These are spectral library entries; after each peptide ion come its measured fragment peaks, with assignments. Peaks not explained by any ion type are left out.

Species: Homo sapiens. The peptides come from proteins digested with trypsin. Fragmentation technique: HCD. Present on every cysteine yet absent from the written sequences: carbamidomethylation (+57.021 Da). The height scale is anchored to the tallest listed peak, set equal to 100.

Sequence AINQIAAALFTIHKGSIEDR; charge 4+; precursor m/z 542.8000
-----
101.071 = 17 "Q immonium",
102.055 = 13 "E immonium",
110.072 = 77 "H immonium",
120.081 = 94 "F immonium",
157.134 = 100 "a2",
173.129 = 13 "internal SI-CO",
175.119 = 72 "y1",
185.129 = 24 "b2",
201.123 = 16 "internal SI",
214.119 = 17 "internal AAA",
243.109 = 40 "internal NQ",
251.150 = 14 "internal IH",
266.161 = 18 "internal HK",
290.145 = 20 "y2",
356.192 = 14 "internal INQ",
427.230 = 13 "b4",
471.243 = 40 "y8++",
578.306 = 18 "y10++",
651.844 = 23 "y11++",
676.326 = 66 "y6",
708.383 = 13 "y12++",
804.419 = 46 "y7",
814.940 = 16 "y15++",
941.477 = 41 "y8",
1155.616 = 13 "y10"
-----
Confidence: 99%